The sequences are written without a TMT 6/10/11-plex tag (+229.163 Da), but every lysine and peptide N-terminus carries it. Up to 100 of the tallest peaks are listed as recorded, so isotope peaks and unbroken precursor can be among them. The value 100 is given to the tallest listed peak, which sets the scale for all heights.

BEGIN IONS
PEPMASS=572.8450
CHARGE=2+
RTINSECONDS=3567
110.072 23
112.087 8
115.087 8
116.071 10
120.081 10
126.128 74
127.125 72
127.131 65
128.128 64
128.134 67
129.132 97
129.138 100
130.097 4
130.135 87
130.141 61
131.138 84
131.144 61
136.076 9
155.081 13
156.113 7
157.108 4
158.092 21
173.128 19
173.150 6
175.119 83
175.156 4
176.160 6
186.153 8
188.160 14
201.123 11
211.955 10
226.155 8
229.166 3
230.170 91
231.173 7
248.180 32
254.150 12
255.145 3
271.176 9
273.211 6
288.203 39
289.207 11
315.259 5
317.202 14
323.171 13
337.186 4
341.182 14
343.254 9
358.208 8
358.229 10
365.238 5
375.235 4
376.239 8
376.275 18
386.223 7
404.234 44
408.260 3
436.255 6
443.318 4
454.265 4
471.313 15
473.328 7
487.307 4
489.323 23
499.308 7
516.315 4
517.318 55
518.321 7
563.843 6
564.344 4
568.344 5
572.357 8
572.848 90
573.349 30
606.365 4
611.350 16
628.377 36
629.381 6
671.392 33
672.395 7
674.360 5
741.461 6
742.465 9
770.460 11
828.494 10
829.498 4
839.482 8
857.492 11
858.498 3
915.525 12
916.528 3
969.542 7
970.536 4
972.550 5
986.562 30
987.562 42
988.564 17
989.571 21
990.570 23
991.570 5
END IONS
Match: SSIPGVSIR (0.99)
Chemical formula: C47[13C]4H90N13[15N]O15 | Monoisotopic mass: 1143.6815 Da | Precursor mass error: -5.3 ppm | Share of listed intensity explained: 78% | Backbone bonds with an ion: 7 of 8 | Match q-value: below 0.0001 | Observed mass: 1143.675 Da
Ions assigned: 129.138 [reporter ion], 129.132 [reporter ion], 230.170 [tag ion], 572.848 [prec++], 130.135 [reporter ion], 131.138 [reporter ion], 175.119 [y1+], 126.128 [reporter ion], 127.125 [reporter ion], 128.134 [reporter ion], 127.131 [reporter ion], 128.128 [reporter ion], 131.144 [reporter ion], 130.141 [reporter ion], 517.318 [b3+], 404.234 [b2+], 288.203 [y2+], 628.377 [y6+], 671.392 [b5+], 573.349 [prec++ isotope], 489.323 [a3+], 158.092 [y1-NH3+], 173.128 [internal SI-CO], 611.350 [y6-NH3+], 317.202 [b1+], 341.182 [internal PGVS], 155.081 [internal PG], 254.150 [internal PGV], 289.207 [y2+ isotope], 201.123 [internal SI], 857.492 [b7+], 770.460 [b6+], 828.494 [y8+], 271.176 [y2-NH3+], 742.465 [a6+], 376.239 [a2+], 112.087 [imm R-NH3], 358.208 [y3-NH3+], 839.482 [b7-H2O+], 386.223 [b2-H2O+], 518.321 [b3+ isotope], 672.395 [b5+ isotope], 499.308 [b3-H2O+], 231.173 [tag ion isotope], 563.843 [prec-H2O++], 741.461 [y7+], 629.381 [y6+ isotope], 454.265 [internal PGVSI], 829.498 [a7+], 375.235 [y3+], 564.344 [prec-H2O++ isotope], 157.108 [y1-H2O+], 858.498 [b7+ isotope]

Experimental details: Sample source (organism): Equus caballus. Digestion protease: trypsin. The mass spectrometer used for acquisition was Q Exactive HF.